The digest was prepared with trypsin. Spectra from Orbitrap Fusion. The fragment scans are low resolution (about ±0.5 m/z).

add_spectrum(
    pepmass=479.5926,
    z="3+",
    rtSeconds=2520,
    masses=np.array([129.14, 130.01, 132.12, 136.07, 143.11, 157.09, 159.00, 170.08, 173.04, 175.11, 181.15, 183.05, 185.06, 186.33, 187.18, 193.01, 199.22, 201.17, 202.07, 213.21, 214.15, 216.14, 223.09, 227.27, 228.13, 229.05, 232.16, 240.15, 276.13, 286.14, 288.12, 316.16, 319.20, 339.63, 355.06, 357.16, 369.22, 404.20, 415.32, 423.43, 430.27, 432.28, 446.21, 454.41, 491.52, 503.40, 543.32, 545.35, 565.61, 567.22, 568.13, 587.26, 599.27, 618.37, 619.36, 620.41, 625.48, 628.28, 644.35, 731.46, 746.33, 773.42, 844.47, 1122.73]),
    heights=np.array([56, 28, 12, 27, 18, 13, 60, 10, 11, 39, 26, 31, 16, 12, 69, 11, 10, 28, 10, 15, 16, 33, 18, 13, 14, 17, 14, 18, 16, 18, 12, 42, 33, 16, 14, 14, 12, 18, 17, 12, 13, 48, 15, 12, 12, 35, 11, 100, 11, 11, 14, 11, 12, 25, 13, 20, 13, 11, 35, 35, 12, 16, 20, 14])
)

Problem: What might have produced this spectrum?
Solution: VSQYDIIDVKEK, probability 0.99

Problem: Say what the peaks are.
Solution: 129.14 = y1-H2O; 136.07 = Imm-Y; 159.00 = a2; 187.18 = b2; 276.13 = y2; 404.20 = y3; 503.40 = y4; 618.37 = y5; 619.36 = y5 isotope; 731.46 = y6; 844.47 = y7; 1122.73 = y9

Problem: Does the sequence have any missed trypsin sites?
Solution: 1: after K10.

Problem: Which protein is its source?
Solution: Small ribosomal subunit protein uS4 (rpsD, A0QSL7), residues 132 to 143.